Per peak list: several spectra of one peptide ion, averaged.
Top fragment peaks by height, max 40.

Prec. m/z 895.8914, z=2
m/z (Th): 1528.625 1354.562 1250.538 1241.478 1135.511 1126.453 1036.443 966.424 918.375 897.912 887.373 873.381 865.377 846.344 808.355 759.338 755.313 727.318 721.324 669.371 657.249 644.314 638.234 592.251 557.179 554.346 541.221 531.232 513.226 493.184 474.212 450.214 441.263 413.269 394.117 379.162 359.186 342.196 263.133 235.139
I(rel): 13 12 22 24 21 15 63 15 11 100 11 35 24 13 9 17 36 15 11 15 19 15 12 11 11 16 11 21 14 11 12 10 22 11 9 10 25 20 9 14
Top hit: VYDYDVYNDLGDPDK
Reliability: very strong
Calculated mass: 1789.7683 Da; Intensity explained: 55%
Fragment annotation: y3 at 359.186; y4 at 474.212; y5 at 531.232; y6 at 644.314; y7 at 759.338; y8 at 873.381; y9 at 1036.443; y10 at 1135.511; y11 at 1250.538; y13 at 1528.625; y14++ at 846.344; b2 at 263.133; b4 at 541.221; b6 at 755.313; b7 at 918.375; y5-H2O at 513.226; b5-H2O at 638.234; a2 at 235.139; a6 at 727.318; prec-NH3++ at 887.373; int. DYD at 394.117; int. DYDV at 493.184; int. YDYD at 557.179

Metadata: The material is from Zea mays. Fragmentation method: CID.